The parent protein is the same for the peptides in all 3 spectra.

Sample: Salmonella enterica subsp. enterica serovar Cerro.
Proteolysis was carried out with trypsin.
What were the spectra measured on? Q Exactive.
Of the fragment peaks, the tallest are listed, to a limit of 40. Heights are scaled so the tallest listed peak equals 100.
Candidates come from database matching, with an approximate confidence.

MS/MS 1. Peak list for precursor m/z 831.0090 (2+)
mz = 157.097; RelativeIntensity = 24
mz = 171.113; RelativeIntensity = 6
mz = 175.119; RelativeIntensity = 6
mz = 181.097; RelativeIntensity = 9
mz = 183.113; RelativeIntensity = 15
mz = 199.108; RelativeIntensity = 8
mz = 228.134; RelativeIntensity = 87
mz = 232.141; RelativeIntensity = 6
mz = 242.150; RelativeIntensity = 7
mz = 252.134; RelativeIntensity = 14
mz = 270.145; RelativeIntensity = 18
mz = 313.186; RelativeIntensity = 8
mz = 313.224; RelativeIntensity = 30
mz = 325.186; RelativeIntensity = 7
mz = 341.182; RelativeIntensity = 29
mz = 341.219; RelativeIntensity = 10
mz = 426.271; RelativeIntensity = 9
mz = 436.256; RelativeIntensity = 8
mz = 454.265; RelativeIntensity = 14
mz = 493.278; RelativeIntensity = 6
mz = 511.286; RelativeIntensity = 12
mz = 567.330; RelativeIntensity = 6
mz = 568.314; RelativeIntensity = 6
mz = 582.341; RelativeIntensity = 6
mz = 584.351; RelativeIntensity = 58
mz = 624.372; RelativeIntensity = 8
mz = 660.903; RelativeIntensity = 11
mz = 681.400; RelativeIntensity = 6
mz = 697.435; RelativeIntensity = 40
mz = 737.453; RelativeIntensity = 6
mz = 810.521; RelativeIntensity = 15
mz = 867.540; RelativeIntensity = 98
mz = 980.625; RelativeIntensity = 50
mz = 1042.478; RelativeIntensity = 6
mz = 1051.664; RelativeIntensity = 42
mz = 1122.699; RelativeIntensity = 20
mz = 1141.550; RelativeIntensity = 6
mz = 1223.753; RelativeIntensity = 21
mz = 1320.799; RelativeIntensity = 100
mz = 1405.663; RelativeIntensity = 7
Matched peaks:
175.12,y1
232.14,y2
584.35,y6
697.44,y7
810.52,y8
867.54,y9
980.63,y10
1051.66,y11
1122.70,y12
1223.75,y13
1320.80,y14
660.90,y14^2
157.10,b2
228.13,b3
341.22,b4
567.33,y6-17
313.22,a4
171.11,internal LG
181.10,internal PT-18
199.11,internal PT
242.15,internal GAL
252.13,internal PTA-18
270.15,internal PTA
313.19,internal AALG
341.18,internal PTAA
454.27,internal PTAAL
511.29,internal PTAALG
Proposed peptide: VGALPTAALGILPAAIGR
ID confidence: 99%

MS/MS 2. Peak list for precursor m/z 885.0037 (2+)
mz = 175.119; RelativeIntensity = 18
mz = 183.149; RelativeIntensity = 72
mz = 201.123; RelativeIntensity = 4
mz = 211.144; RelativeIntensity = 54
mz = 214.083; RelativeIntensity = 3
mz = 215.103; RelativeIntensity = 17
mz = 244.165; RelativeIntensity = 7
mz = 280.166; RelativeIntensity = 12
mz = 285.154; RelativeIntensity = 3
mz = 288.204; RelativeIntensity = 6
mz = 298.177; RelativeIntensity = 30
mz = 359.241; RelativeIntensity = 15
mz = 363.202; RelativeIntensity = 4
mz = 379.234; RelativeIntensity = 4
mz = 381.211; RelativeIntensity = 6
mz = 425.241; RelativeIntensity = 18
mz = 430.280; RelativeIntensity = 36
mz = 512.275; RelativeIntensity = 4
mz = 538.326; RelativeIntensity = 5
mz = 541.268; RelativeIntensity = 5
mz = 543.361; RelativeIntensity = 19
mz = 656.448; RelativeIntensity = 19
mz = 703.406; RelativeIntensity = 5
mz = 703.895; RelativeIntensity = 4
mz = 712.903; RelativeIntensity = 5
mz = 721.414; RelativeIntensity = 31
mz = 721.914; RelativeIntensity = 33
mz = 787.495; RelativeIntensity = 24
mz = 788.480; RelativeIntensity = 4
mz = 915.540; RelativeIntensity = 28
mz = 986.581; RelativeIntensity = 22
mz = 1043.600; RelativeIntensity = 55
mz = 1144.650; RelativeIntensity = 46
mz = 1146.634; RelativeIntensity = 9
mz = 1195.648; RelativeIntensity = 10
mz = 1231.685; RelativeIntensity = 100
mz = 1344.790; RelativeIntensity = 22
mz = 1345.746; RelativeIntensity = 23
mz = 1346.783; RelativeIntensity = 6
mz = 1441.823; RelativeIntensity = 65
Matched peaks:
175.12,y1
288.20,y2
359.24,y3
430.28,y4
543.36,y5
656.45,y6
787.50,y7
915.54,y8
986.58,y9
1043.60,y10
1144.65,y11
1231.69,y12
1441.82,y14
721.41,y14^2
215.10,b2
425.24,b4
538.33,b5
712.90,y14-17^2
183.15,internal IP-28
201.12,internal LS
211.14,internal IP
280.17,internal PLS-18
298.18,internal PLS
721.91,y14^2+i
Proposed peptide: VDIPLSTGAQMLIAAIR
ID confidence: 99%

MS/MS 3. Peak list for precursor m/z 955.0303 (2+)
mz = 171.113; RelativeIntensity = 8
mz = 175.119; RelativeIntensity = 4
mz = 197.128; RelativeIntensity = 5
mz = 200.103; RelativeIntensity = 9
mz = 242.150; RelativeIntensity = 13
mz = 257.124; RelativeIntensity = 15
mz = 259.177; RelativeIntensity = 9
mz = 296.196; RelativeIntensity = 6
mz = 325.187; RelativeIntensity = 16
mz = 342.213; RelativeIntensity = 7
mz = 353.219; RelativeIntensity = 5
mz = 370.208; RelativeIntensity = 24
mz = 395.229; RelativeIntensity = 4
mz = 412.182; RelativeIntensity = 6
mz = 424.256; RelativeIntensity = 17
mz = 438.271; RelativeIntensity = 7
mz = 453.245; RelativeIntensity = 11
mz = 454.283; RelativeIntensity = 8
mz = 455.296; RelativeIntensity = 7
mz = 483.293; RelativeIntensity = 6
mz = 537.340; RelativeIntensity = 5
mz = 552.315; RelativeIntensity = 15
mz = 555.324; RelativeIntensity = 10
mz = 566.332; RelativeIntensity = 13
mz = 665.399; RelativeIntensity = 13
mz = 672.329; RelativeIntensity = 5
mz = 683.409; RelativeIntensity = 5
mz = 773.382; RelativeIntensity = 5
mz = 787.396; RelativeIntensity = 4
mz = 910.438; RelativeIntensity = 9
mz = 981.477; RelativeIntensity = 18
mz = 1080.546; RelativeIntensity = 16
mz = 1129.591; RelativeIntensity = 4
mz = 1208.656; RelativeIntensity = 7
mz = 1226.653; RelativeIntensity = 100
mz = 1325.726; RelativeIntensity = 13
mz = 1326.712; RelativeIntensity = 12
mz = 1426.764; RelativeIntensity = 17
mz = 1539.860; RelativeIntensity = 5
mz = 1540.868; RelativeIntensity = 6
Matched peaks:
555.32,y5
1129.59,y10
1226.65,y11
1325.73,y12
1426.76,y13
1539.86,y14
171.11,b2
242.15,b3
370.21,b4
483.29,b5
683.41,b7
566.33,b6-18
665.40,b7-18
342.21,a4
455.30,a5
197.13,internal VP
200.10,internal AQ
257.12,internal GAQ
412.18,internal PGEQ
1540.87,y14+i
Proposed peptide: LGAQLTVPGEQFLTHAVK
ID confidence: 99%

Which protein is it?
LysR family transcriptional regulator (A6E75_11230, A0A2T9QF80).

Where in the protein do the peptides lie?
LGAQLTVPGEQFLTHAVK (63-80), VGALPTAALGILPAAIGR (105-122), VDIPLSTGAQMLIAAIR (286-302).

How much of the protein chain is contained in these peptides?
17%, that is 53 of 307 residues.